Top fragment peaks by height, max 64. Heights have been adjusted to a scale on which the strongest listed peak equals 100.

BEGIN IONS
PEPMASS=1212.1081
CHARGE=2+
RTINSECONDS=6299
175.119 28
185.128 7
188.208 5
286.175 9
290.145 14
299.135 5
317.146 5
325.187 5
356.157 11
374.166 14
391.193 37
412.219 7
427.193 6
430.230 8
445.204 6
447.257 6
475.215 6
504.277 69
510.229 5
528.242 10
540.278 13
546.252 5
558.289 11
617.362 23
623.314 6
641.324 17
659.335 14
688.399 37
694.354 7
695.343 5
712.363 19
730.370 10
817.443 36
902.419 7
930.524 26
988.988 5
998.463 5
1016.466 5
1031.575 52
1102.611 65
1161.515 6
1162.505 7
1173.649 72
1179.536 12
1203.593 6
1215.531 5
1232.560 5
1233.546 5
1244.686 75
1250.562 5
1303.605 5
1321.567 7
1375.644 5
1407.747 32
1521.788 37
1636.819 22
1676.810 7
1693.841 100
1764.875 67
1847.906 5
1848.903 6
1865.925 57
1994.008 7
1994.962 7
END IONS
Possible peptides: {"ALTGSQTAGDNYAAATLEAILTDR": "confident"}
Modified residues: none | Formula: C102H167N29O39 | Monoisotopic mass: 2422.1976 Da | Precursor error: +1.7 ppm | Matched intensity: 91% | Bond coverage: 21 of 23 | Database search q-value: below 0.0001 | Protein: Response regulator receiver protein (Pden_2822, A1B5W2) | Residues: 23-46 | Order taken from the database: A1-L2, G4-S5
Labelled peaks: 175.119: y1, 185.128: b2, 286.175: b3, 290.145: y2, 299.135: SQT-H2O internal, 317.146: SQT internal, 325.187: b4-H2O, 374.166: y3-NH3, 391.193: y3, 412.219: b5-H2O, 430.230: b5, 504.277: y4, 540.278: b6-H2O, 558.289: b6, 617.362: y5, 641.324: b7-H2O, 659.335: b7, 688.399: y6, 712.363: b8-H2O, 730.370: b8, 817.443: y7, 902.419: b10, 930.524: y8, 988.988: y19-NH3 2+, 998.463: b11-H2O, 1016.466: b11, 1031.575: y9, 1102.611: y10, 1161.515: b12-H2O, 1162.505: b12-NH3, 1173.649: y11, 1179.536: b12, 1203.593: prec-NH3 2+, 1232.560: b13-H2O, 1233.546: b13-NH3, 1244.686: y12, 1250.562: b13, 1407.747: y13, 1521.788: y14, 1636.819: y15, 1676.810: y16-NH3, 1693.841: y16, 1764.875: y17, 1847.906: y18-H2O, 1848.903: y18-NH3, 1865.925: y18

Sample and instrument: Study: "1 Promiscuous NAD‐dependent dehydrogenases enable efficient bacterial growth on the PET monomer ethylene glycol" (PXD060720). The sample was prepared from Paracoccus denitrificans SD1. Sample details: material: cells. Proteolysis: trypsin. Instrument: Orbitrap Exploris 480, HCD.